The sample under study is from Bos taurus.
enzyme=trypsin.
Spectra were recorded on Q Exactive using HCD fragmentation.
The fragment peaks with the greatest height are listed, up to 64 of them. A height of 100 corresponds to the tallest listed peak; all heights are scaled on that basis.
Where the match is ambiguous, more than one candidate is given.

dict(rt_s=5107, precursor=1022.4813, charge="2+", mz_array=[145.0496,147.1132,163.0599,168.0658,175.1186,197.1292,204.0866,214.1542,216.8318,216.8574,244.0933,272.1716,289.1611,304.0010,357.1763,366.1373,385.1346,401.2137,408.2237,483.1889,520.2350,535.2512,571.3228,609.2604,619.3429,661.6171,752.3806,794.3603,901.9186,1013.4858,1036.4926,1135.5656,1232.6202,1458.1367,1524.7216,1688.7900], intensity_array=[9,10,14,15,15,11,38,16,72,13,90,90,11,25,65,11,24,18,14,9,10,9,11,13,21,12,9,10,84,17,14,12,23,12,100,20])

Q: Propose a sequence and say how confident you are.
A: {"DQIYPEYVIEYTEPER": 0.98}

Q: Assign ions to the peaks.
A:
175.1186 → y1
244.0933 → b2
357.1763 → b3
401.2137 → y3
520.2350 → b4
794.3603 → y6
1036.4926 → y8
1135.5656 → y9
1524.7216 → y12